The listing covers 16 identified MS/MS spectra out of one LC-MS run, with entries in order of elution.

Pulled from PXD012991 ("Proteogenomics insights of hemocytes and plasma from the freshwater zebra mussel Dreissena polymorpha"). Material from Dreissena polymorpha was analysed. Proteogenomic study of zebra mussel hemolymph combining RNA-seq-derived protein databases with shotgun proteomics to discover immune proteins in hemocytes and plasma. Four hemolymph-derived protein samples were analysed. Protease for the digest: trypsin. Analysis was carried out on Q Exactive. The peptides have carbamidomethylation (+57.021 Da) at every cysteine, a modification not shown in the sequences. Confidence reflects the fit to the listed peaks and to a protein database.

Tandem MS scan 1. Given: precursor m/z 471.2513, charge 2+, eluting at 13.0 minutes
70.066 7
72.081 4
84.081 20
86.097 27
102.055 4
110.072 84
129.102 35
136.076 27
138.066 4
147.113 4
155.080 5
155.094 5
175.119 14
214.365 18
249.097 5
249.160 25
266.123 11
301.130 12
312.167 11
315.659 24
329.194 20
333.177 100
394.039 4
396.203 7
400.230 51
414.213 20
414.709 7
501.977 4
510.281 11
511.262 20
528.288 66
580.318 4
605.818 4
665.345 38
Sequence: LYHQAPGR
Conf.: 0.99
Alternative assignments: none
Modifications: none | Mass error: +0.2 ppm | Residues the ladder does not order: P6-G7
Assignments: 70.066 = immonium P | 86.097 = immonium L/I | 110.072 = immonium H | 136.076 = immonium Y | 155.080 = internal PG | 175.119 = y1 | 249.160 = a2 | 266.123 = internal HQ | 301.130 = internal YH | 312.167 = y3-NH3 | 329.194 = y3 | 333.177 = y6 2+ | 396.203 = b3-H2O | 400.230 = y4 | 414.213 = b3 | 414.709 = y7 2+ | 511.262 = y5-NH3 | 528.288 = y5 | 665.345 = y6

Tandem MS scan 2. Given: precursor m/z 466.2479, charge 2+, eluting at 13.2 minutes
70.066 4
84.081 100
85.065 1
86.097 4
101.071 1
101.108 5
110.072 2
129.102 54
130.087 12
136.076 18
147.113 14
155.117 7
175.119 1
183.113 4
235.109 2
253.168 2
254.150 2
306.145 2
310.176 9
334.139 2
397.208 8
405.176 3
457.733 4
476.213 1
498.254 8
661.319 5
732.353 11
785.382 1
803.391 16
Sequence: KAAYTSYK
Conf.: 0.99
Alternative assignments: none
Modifications: none | Mass error: +0.2 ppm | Residues the ladder does not order: none
Assignments: 84.081 = immonium K-NH3 | 101.108 = a1 | 129.102 = y1-H2O | 130.087 = y1-NH3 | 136.076 = immonium Y | 147.113 = y1 | 183.113 = b2-NH3 | 253.168 = b3-H2O | 254.150 = b3-NH3 | 306.145 = internal AAY | 310.176 = y2 | 397.208 = y3 | 457.733 = p-NH3 2+ | 498.254 = y4 | 661.319 = y5 | 732.353 = y6 | 785.382 = b7 | 803.391 = y7

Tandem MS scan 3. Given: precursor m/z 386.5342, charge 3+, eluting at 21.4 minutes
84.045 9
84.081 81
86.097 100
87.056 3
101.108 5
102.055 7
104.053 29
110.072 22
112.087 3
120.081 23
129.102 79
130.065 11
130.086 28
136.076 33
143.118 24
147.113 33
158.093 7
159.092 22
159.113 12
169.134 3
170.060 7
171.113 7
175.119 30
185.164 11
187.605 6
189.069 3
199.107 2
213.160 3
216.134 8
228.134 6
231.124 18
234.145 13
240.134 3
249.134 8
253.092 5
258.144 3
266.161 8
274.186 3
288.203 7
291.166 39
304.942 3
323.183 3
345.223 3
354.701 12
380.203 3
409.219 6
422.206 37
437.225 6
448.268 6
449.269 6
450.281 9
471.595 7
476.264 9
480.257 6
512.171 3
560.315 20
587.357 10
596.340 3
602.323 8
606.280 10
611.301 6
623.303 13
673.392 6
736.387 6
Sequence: KHWGGGIMGSK
Conf.: 0.99
Alternative assignments: none
Modifications: none | Mass error: -0.3 ppm | Residues the ladder does not order: K1-H2, W3-G6
Assignments: 84.081 = immonium K-NH3 | 86.097 = immonium L/I | 101.108 = a1 | 104.053 = immonium M | 110.072 = immonium H | 129.102 = y1-H2O | 130.086 = y1-NH3 | 143.118 = internal GI-CO | 147.113 = y1 | 159.092 = immonium W | 171.113 = internal GI | 189.069 = internal MG | 216.134 = y2-H2O | 228.134 = internal GGI | 234.145 = y2 | 249.134 = b2-NH3 | 266.161 = b2 | 291.166 = y3 | 422.206 = y4 | 606.280 = b6-NH3 | 623.303 = b6 | 736.387 = b7

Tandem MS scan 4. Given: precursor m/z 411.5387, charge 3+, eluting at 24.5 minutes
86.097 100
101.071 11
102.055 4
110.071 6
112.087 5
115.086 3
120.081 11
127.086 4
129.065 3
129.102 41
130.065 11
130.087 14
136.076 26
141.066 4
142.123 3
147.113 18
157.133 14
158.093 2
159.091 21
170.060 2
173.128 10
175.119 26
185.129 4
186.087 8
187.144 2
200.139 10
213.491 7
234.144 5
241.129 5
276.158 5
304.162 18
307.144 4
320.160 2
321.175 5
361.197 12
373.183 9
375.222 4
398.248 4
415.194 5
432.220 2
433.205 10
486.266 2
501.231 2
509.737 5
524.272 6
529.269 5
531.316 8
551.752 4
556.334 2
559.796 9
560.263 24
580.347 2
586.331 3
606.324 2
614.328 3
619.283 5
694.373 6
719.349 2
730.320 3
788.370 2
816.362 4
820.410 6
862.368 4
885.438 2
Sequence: LTRDQWEER
Conf.: 0.99
Alternative assignments: none
Modifications: none | Mass error: -0.2 ppm | Residues the ladder does not order: none
Assignments: 86.097 = immonium L/I | 101.071 = immonium Q | 102.055 = immonium E | 112.087 = immonium R-NH3 | 158.093 = y1-NH3 | 159.091 = immonium W | 175.119 = y1 | 187.144 = a2 | 304.162 = y2 | 373.183 = internal TRD | 415.194 = y3-H2O | 433.205 = y3 | 486.266 = b4 | 509.737 = y7 2+ | 551.752 = y8-NH3 2+ | 560.263 = y8 2+ | 586.331 = a5 | 614.328 = b5 | 619.283 = y4 | 730.320 = y5-NH3 | 862.368 = y6

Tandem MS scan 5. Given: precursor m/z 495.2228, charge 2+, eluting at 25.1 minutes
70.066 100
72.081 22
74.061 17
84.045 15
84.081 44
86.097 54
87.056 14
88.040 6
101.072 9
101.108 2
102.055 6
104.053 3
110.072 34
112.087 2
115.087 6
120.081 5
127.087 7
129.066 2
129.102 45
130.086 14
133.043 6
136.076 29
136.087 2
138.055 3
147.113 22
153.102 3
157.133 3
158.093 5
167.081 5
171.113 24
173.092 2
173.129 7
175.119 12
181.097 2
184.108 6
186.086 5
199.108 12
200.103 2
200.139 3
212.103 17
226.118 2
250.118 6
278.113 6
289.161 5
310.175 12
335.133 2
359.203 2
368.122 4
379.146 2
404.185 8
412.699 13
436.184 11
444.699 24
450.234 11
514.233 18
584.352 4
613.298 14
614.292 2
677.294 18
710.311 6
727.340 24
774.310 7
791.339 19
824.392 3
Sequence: TPNYGM[+15.9949]YK
Conf.: 0.99
Alternative assignments: none
Modifications: oxidation on M6 | Mass error: -1.4 ppm | Residues the ladder does not order: G5-M6
Assignments: 70.066 = immonium P | 74.061 = a1 | 84.081 = immonium K-NH3 | 87.056 = immonium N | 101.108 = immonium K | 104.053 = immonium M | 129.102 = y1-H2O | 130.086 = y1-NH3 | 136.076 = immonium Y | 147.113 = y1 | 171.113 = a2 | 181.097 = b2-H2O | 184.108 = internal PN-CO | 199.108 = b2 | 212.103 = internal PN | 250.118 = internal NY-CO | 278.113 = internal NY | 310.175 = y2 | 335.133 = internal NYG | 412.699 = y7-CH4SO 2+ | 436.184 = y7-NH3 2+ | 444.699 = y7 2+ | 450.234 = y4-CH4SO | 514.233 = y4 | 613.298 = y5-CH4SO | 677.294 = y5 | 727.340 = y6-CH4SO | 774.310 = y6-NH3 | 791.339 = y6 | 824.392 = y7-CH4SO

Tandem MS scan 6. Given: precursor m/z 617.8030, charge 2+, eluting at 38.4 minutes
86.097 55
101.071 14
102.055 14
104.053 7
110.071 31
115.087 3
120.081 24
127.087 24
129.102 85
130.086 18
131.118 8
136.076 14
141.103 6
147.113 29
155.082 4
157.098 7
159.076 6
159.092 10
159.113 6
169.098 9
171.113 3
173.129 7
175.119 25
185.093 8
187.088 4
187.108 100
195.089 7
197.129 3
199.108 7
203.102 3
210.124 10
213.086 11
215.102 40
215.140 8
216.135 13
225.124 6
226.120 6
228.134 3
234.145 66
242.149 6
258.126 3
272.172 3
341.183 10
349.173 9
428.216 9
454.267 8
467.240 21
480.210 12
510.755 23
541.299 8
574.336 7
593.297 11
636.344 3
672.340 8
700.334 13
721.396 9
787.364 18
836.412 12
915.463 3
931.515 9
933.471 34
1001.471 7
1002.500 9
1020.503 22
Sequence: DVSPDKLMDSK
Conf.: 0.99
Alternative assignments: none
Modifications: none | Mass error: +0.3 ppm | Residues the ladder does not order: D1-V2
Assignments: 86.097 = immonium L/I | 104.053 = immonium M | 129.102 = y1-H2O | 130.086 = y1-NH3 | 147.113 = y1 | 157.098 = internal SP-CO | 185.093 = internal SP | 187.108 = a2 | 213.086 = internal PD | 215.102 = b2 | 216.135 = y2-H2O | 234.145 = y2 | 341.183 = internal PDK | 349.173 = y3 | 428.216 = internal SPDK | 454.267 = internal PDKL | 467.240 = y8 2+ | 480.210 = y4 | 510.755 = y9 2+ | 593.297 = y5 | 700.334 = internal PDKLMD | 721.396 = y6 | 836.412 = y7 | 915.463 = y8-H2O | 933.471 = y8 | 1001.471 = b9 | 1002.500 = y9-H2O | 1020.503 = y9

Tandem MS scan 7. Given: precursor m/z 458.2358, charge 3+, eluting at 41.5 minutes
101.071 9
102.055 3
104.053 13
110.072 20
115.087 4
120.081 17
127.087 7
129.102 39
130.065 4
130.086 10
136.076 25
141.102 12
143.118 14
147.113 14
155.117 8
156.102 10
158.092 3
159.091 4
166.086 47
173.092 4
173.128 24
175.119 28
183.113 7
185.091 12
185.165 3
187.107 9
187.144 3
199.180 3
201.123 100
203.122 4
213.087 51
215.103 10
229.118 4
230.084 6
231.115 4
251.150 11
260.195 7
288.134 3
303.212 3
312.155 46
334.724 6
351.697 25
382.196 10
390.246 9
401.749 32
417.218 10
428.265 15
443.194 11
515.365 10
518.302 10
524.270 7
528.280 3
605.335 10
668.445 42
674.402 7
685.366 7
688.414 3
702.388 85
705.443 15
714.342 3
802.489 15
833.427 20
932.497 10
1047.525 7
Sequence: DIPDVMPSQSKR
Conf.: 0.99
Alternative assignments: none
Modifications: none | Mass error: +2.9 ppm | Residues the ladder does not order: D1-I2
Assignments: 101.071 = immonium Q | 104.053 = immonium M | 158.092 = y1-NH3 | 175.119 = y1 | 201.123 = a2 | 229.118 = b2 | 303.212 = y2 | 312.155 = internal PDV | 351.697 = y6 2+ | 382.196 = y10 3+ | 390.246 = y3 | 417.218 = y7 2+ | 443.194 = internal PDVM | 518.302 = y4 | 524.270 = y9 2+ | 528.280 = internal PSQSK | 605.335 = y5 | 685.366 = y6-NH3 | 702.388 = y6 | 833.427 = y7 | 932.497 = y8 | 1047.525 = y9

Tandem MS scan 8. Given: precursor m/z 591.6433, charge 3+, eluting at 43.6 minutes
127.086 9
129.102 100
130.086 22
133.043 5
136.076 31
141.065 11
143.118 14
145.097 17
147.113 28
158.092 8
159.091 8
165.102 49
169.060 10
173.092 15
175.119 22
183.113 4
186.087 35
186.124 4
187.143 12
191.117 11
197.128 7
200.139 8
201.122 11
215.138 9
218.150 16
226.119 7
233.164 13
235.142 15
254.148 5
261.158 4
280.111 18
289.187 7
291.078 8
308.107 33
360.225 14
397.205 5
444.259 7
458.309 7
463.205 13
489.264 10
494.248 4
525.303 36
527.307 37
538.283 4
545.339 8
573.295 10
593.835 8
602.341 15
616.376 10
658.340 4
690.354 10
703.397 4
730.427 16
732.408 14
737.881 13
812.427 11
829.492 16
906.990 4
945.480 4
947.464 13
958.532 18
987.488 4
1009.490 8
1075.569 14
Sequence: ANITDDGKEVNASGIIR
Conf.: 0.99
Alternative assignments: none
Modifications: none | Mass error: +0.9 ppm | Residues the ladder does not order: A1-N2, T4-K8, G14-I16
Assignments: 158.092 = a2 | 169.060 = b2-NH3 | 175.119 = y1 | 186.087 = b2 | 458.309 = y4 | 545.339 = y5 | 616.376 = y6 | 730.427 = y7 | 737.881 = y14 2+ | 829.492 = y8 | 958.532 = y9

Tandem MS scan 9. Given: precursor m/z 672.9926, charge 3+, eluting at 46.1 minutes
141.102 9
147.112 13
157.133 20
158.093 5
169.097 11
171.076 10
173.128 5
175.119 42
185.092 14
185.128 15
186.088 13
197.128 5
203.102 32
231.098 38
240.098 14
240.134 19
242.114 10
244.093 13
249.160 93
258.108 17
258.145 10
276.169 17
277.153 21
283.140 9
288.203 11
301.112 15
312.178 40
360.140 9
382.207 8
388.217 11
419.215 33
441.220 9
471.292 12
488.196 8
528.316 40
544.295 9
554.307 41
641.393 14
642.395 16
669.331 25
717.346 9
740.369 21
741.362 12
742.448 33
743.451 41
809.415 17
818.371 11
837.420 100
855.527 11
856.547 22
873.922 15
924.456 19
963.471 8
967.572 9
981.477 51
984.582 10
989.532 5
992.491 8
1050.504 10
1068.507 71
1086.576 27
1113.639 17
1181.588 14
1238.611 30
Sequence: LYTSANEGLSGSPADLEHR
Conf.: 0.99
Alternative assignments: none
Modifications: none | Mass error: +0.6 ppm | Residues the ladder does not order: L1-Y2, T3-A5, N6-E7
Assignments: 141.102 = internal PA-CO | 158.093 = y1-NH3 | 169.097 = internal PA | 175.119 = y1 | 185.092 = internal SP | 186.088 = internal AN | 240.134 = internal GLS-H2O | 242.114 = internal GSP | 244.093 = internal NE | 249.160 = a2 | 258.145 = internal GLS | 277.153 = b2 | 301.112 = internal NEG | 312.178 = y2 | 419.215 = y7 2+ | 441.220 = y3 | 554.307 = y4 | 669.331 = y5 | 740.369 = y6 | 741.362 = y14 2+ | 818.371 = b8-H2O | 837.420 = y7 | 924.456 = y8 | 963.471 = y9-H2O | 981.477 = y9 | 1050.504 = y10-H2O | 1068.507 = y10 | 1181.588 = y11 | 1238.611 = y12
Probable second peptide in the scan: TEEQITLGPQVK [z=2] - 147.112 = y1 | 231.098 = b2 | 360.140 = b3 | 471.292 = y4 | 488.196 = b4 | 528.316 = y5 | 742.448 = y7 | 855.527 = y8

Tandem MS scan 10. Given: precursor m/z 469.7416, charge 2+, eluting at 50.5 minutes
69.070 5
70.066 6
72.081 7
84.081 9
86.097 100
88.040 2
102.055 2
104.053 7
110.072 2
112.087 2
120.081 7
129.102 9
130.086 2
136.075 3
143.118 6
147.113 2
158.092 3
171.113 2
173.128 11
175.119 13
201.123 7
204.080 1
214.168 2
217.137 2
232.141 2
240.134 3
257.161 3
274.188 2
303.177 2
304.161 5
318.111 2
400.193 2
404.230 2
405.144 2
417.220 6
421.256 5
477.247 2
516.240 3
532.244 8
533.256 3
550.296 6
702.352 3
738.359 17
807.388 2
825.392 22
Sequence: ISGMEFVR
Conf.: 0.99
Alternative assignments: none
Modifications: none | Mass error: -0.5 ppm | Residues the ladder does not order: G3-M4
Assignments: 72.081 = immonium V | 86.097 = immonium L/I | 102.055 = immonium E | 104.053 = immonium M | 112.087 = immonium R-NH3 | 120.081 = immonium F | 158.092 = y1-NH3 | 173.128 = a2 | 175.119 = y1 | 201.123 = b2 | 240.134 = b3-H2O | 257.161 = y2-NH3 | 274.188 = y2 | 318.111 = internal GME | 404.230 = y3-NH3 | 405.144 = internal SGME | 421.256 = y3 | 550.296 = y4 | 738.359 = y6 | 807.388 = y7-H2O | 825.392 = y7

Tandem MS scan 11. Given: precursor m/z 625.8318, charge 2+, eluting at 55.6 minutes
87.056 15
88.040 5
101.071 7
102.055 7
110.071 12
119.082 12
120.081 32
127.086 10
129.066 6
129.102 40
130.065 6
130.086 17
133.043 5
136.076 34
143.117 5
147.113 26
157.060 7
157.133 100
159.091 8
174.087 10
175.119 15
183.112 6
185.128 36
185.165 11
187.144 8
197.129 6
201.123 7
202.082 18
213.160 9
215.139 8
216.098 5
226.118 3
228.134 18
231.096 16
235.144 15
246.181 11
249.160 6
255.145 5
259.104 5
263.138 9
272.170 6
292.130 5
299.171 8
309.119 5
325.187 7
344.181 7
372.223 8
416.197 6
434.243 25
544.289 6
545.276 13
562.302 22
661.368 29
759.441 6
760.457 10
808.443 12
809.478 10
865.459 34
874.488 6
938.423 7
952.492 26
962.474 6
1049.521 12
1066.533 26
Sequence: ALNSGFVQGMVK
Conf.: 0.99
Alternative assignments: none
Modifications: none | Mass error: +0.1 ppm | Residues the ladder does not order: A1-L2, G9-M10
Assignments: 87.056 = immonium N | 101.071 = immonium Q | 120.081 = immonium F | 129.102 = y1-H2O | 130.086 = y1-NH3 | 147.113 = y1 | 157.133 = a2 | 174.087 = internal NS-CO | 185.128 = b2 | 202.082 = internal NS | 228.134 = internal LN | 246.181 = y2 | 259.104 = internal NSG | 292.130 = internal SGF | 299.171 = b3 | 416.197 = internal VQGM | 434.243 = y4 | 545.276 = y5-NH3 | 562.302 = y5 | 661.368 = y6 | 808.443 = y7 | 865.459 = y8 | 952.492 = y9 | 1066.533 = y10

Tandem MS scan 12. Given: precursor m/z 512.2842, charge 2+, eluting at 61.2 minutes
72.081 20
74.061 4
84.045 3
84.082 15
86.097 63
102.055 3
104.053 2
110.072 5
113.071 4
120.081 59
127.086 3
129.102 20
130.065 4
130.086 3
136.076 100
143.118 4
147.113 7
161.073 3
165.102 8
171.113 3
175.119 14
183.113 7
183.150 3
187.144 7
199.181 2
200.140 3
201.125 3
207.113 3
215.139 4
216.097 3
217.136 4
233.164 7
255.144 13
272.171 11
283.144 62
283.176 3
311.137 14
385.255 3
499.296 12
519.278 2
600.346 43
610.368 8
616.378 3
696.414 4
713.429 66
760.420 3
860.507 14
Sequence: YFLTNLPR
Conf.: 0.99
Alternative assignments: none
Modifications: none | Mass error: -1.0 ppm | Residues the ladder does not order: none
Assignments: 74.061 = immonium T | 86.097 = immonium L/I | 120.081 = immonium F | 136.076 = immonium Y | 175.119 = y1 | 187.144 = internal LT-CO | 215.139 = internal LT | 216.097 = internal TN | 255.144 = y2-NH3 | 272.171 = y2 | 283.144 = a2 | 311.137 = b2 | 385.255 = y3 | 499.296 = y4 | 600.346 = y5 | 713.429 = y6 | 860.507 = y7

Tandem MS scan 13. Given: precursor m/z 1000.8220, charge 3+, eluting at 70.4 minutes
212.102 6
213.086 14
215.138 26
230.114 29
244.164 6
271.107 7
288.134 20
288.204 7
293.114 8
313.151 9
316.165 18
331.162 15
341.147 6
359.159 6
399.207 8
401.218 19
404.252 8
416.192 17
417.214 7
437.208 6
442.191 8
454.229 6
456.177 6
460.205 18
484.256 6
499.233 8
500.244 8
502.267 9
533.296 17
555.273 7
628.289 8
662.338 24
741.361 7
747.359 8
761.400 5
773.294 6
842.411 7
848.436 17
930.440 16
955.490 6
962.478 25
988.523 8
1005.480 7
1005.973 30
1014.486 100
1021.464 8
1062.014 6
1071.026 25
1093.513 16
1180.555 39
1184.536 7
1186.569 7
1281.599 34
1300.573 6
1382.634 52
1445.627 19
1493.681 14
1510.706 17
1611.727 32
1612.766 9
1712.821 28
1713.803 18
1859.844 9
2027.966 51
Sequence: TIWTQTEIPAFTTQTTSMNSVEEKEK
Conf.: 0.99
Alternative assignments: none
Modifications: none | Mass error: +0.3 ppm | Residues the ladder does not order: T1-I2, Q5-E7, P9-A10, K24-K26
Assignments: 212.102 = internal TQ-H2O | 215.138 = b2 | 230.114 = internal TQ | 288.134 = internal WT | 313.151 = internal TQT-H2O | 316.165 = internal PAF | 331.162 = internal TQT | 341.147 = internal QTE-H2O | 359.159 = internal QTE | 401.218 = b3 | 404.252 = y3 | 416.192 = internal WTQ | 417.214 = internal PAFT | 460.205 = internal TQTE | 484.256 = b4-H2O | 502.267 = b4 | 533.296 = y4 | 662.338 = y5 | 761.400 = y6 | 842.411 = b7-H2O | 848.436 = y7 | 930.440 = y16 2+ | 955.490 = b8-H2O | 962.478 = y8 | 1005.480 = y18-H2O 2+ | 1005.973 = y18-NH3 2+ | 1014.486 = y18 2+ | 1062.014 = y19-H2O 2+ | 1071.026 = y19 2+ | 1093.513 = y9 | 1180.555 = y10 | 1281.599 = y11 | 1382.634 = y12 | 1493.681 = y13-NH3 | 1510.706 = y13 | 1712.821 = y15 | 1859.844 = y16 | 2027.966 = y18

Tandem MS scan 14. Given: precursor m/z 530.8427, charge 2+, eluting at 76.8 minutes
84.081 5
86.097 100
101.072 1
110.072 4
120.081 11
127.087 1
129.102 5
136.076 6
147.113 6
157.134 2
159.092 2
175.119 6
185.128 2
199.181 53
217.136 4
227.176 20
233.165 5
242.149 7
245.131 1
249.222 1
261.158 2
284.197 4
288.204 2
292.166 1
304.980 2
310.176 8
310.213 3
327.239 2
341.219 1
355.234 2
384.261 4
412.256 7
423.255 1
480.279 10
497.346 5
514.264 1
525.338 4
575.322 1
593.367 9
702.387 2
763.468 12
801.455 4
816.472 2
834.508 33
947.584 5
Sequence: ILAGILGLYK
Conf.: 0.99
Alternative assignments: none
Modifications: none | Mass error: +1.5 ppm | Residues the ladder does not order: none
Assignments: 84.081 = immonium K-NH3 | 86.097 = immonium L/I | 129.102 = y1-H2O | 136.076 = immonium Y | 147.113 = y1 | 157.134 = internal LA-CO | 185.128 = internal LA | 199.181 = a2 | 227.176 = b2 | 242.149 = internal LAG | 284.197 = internal GIL | 292.166 = y2-H2O | 310.176 = y2 | 327.239 = a4 | 341.219 = internal GILG | 355.234 = b4 | 423.255 = y3 | 480.279 = y4 | 593.367 = y5 | 763.468 = y7 | 834.508 = y8 | 947.584 = y9

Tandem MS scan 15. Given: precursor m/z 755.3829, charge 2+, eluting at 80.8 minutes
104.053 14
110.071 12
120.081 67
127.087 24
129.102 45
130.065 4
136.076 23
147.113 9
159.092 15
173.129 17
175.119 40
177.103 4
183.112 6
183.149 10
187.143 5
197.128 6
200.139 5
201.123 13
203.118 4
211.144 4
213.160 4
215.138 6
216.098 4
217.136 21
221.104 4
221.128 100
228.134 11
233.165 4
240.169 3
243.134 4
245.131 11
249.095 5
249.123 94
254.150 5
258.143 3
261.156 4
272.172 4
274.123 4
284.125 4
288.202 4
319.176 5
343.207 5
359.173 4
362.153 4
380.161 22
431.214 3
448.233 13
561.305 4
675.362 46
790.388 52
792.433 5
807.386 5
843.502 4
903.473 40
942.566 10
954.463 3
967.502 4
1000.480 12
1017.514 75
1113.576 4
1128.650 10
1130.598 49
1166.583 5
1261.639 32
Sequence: TFMLNLDNLCLR
Conf.: 0.99
Alternative assignments: none
Modifications: only the fixed ones | Mass error: +2.2 ppm | Residues the ladder does not order: T1-F2, N8-L9
Assignments: 104.053 = immonium M | 120.081 = immonium F | 175.119 = y1 | 200.139 = internal LN-CO | 217.136 = internal ML-CO | 221.128 = a2 | 228.134 = internal LN | 245.131 = internal ML | 249.123 = b2 | 274.123 = internal LC | 288.202 = y2 | 359.173 = internal MLN | 362.153 = b3-H2O | 380.161 = b3 | 448.233 = y3 | 675.362 = y5 | 790.388 = y6 | 903.473 = y7 | 1000.480 = y8-NH3 | 1017.514 = y8 | 1113.576 = y9-NH3 | 1130.598 = y9 | 1261.639 = y10

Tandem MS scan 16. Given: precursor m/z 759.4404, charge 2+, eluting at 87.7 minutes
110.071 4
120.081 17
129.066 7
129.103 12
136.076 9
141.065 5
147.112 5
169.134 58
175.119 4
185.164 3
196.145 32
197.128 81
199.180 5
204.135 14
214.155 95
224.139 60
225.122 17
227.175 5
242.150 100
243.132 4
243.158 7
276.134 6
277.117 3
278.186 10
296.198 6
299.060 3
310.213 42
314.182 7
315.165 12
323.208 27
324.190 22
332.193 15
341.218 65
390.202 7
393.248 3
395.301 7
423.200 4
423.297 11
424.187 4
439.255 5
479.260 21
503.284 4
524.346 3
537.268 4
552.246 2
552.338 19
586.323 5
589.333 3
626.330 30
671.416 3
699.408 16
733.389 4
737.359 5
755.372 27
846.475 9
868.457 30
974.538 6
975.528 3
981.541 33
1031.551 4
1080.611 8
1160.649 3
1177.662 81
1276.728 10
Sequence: QLVPVLIEFFQGK
Conf.: 0.99
Alternative assignments: none
Modifications: none | Mass error: +0.6 ppm | Residues the ladder does not order: Q1-L2
Assignments: 120.081 = immonium F | 129.103 = y1-H2O | 147.112 = y1 | 169.134 = internal VP-CO | 197.128 = internal VP | 199.180 = internal LI-CO | 204.135 = y2 | 214.155 = a2 | 224.139 = b2-H2O | 225.122 = b2-NH3 | 227.175 = internal LI | 242.150 = b2 | 243.132 = internal IE | 276.134 = internal FQ | 277.117 = internal EF | 296.198 = internal VPV | 310.213 = internal LVP | 314.182 = y3-H2O | 315.165 = y3-NH3 | 323.208 = b3-H2O | 324.190 = b3-NH3 | 332.193 = y3 | 341.218 = b3 | 390.202 = internal IEF | 423.200 = internal FFQ | 423.297 = internal PVLI | 424.187 = internal EFF | 479.260 = y4 | 503.284 = internal LIEF | 537.268 = internal IEFF | 552.246 = internal EFFQ | 552.338 = internal PVLIE | 589.333 = y10 2+ | 626.330 = y5 | 699.408 = internal PVLIEF | 737.359 = y6-H2O | 755.372 = y6 | 868.457 = y7 | 981.541 = y8 | 1080.611 = y9 | 1177.662 = y10 | 1276.728 = y11